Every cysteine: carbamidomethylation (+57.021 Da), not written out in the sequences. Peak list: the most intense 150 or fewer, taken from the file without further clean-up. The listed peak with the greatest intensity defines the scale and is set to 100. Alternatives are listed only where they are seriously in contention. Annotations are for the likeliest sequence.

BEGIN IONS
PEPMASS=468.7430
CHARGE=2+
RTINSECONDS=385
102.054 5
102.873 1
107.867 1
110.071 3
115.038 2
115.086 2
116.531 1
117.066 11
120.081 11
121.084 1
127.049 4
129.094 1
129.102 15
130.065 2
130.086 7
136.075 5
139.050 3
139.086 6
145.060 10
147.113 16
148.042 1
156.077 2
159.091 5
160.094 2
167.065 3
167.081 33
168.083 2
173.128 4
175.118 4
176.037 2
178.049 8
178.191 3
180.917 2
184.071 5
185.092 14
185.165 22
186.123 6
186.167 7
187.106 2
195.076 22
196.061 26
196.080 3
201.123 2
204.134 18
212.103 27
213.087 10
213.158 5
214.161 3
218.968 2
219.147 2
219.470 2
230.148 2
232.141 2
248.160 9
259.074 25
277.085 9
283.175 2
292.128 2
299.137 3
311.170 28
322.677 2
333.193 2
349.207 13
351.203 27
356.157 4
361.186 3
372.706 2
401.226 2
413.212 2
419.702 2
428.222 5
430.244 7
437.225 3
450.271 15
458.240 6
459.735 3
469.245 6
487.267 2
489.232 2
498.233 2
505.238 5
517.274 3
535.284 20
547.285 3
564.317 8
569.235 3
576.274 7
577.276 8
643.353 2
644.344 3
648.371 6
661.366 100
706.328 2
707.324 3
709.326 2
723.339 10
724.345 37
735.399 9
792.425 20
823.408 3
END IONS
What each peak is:
* 117.066 = a2
* 127.049 = b2-H2O
* 129.102 = y1-H2O
* 130.086 = y1-NH3
* 145.060 = b2
* 147.113 = y1
* 159.091 = W immonium
* 184.071 = b3-H2O
* 230.148 = y2-H2O
* 248.160 = y2
* 349.207 = y3
* 459.735 = parent-H2O(2+)
* 517.274 = y4-H2O
* 535.284 = y4
* 648.371 = y5
* 735.399 = y6
* 792.425 = y7
Peptide call: GSGSLWTTK, probability 99%
Elemental formula: C41H65N11O14 | Theoretical neutral mass: 935.4712 Da | Error: +0.2 ppm

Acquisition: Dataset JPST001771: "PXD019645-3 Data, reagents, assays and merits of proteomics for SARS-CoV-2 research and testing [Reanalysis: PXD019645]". The sample: material: cells. Protease: trypsin. MS instrument: Orbitrap Fusion Lumos.